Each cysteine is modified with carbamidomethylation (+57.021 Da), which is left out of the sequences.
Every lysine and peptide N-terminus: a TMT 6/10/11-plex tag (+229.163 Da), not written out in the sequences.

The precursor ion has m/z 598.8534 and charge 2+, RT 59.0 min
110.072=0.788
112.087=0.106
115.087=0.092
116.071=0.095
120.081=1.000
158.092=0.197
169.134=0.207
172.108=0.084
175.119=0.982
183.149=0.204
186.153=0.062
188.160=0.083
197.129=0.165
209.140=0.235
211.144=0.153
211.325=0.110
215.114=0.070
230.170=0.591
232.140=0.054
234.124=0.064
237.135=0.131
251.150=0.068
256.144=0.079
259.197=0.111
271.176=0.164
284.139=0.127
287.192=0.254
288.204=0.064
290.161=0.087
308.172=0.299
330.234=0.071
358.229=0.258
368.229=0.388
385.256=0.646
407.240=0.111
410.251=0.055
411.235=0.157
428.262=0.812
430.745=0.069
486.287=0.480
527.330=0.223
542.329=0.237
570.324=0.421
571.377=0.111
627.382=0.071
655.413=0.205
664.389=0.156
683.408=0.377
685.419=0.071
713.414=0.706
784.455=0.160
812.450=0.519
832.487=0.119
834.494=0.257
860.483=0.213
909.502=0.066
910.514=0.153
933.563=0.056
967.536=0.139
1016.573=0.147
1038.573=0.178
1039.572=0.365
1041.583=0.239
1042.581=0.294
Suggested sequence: GPWLEPLR (0.99)
Monoisotopic mass: 1195.6916 Da | Explained intensity: 37% | Backbone bonds with an ion: 6 of 7 | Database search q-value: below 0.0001 | Observed mass: 1195.692 Da | Residues the ladder does not order: P2-W3
Marked peaks: 175.119 -> y1 | 288.204 -> y2 | 385.256 -> y3 | 627.382 -> y5 | 910.514 -> y7 | 287.192 -> b1 | 570.324 -> b3 | 683.408 -> b4 | 812.450 -> b5 | 909.502 -> b6 | 158.092 -> y1-NH3 | 271.176 -> y2-NH3 | 368.229 -> y3-NH3 | 259.197 -> a1 | 542.329 -> a3 | 655.413 -> a4 | 784.455 -> a5 | 112.087 -> imm(R-NH3) | 230.170 -> tag ion
Likely also present: QAGLNFVGLHVPVGR, 3+, precursor 598.35. Ions: 232.140 -> y2 | 428.262 -> y4 | 486.287 -> b3 | 527.330 -> y5 | 664.389 -> y6 | 713.414 -> b5 | 834.494 -> y8 | 860.483 -> b6 | 933.563 -> y9 | 1016.573 -> b8

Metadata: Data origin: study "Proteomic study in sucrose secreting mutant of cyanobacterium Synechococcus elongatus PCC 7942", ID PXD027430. Sample: Synechococcus elongatus PCC 7942 = FACHB-805. Protein pellets digested with trypsin in ammonium bicarbonate/trifluoroethanol after TCEP/iodoacetamide; C18 StageTip cleanup; TMT labelling, pooled, SepPak cleanup; nanoLC C18 125 min gradient; Q Exactive HF-X, top-10 HCD. Sample details: strain: PCC 7942. Protein cleavage by trypsin.